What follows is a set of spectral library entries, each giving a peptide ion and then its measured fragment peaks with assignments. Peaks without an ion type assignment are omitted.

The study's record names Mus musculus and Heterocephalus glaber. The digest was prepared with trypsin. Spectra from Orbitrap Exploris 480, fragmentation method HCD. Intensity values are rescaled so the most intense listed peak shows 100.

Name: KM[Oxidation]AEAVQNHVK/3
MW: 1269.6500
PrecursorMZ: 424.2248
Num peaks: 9
129.1022 100 y1-H2O
147.1126 25 y1
246.1810 27 y2
347.1754 14 b3
497.2876 16 y4
530.2293 15 b5-NH3
547.2575 47 b5
608.3082 18 y5-NH3
625.3301 16 y5
Posterior probability: 0.99

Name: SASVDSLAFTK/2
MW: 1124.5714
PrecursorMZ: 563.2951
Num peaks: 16
131.0818 72 a2
159.0766 64 b2
159.1134 53 SV-CO internal
187.1080 17 SV internal
228.0985 24 b3-H2O
246.1089 21 b3
248.1615 22 y2
320.1621 12 AFT internal
387.1894 24 DSLA internal
395.2276 19 y3
466.2657 25 y4
579.3495 14 y5
666.3821 24 y6
781.4152 100 y7
880.4770 21 y8
967.5087 49 y9
Posterior probability: 0.99

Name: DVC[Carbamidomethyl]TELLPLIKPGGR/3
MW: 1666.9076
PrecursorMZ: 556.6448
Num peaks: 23
133.0432 25 immonium C(cam)
187.1079 61 a2
211.1450 6 LP internal
215.1030 12 b2
231.0978 15 TE internal
234.0907 5 C[Carbamidomethyl]T-CO internal
243.1327 6 EL internal
262.0872 8 C[Carbamidomethyl]T internal
324.2283 5 LLP internal
344.1806 20 TEL internal
373.1200 10 C[Carbamidomethyl]TE-H2O internal
386.2156 34 y4
391.1267 13 C[Carbamidomethyl]TE internal
419.2701 59 y8²⁺
475.8120 13 y9²⁺
504.2127 8 C[Carbamidomethyl]TEL internal
514.3107 19 y5
596.8795 6 y11²⁺
627.3960 12 y6
647.4039 6 y12²⁺
740.4750 5 y7
837.5322 100 y8
1063.7064 8 y10
Posterior probability: 0.99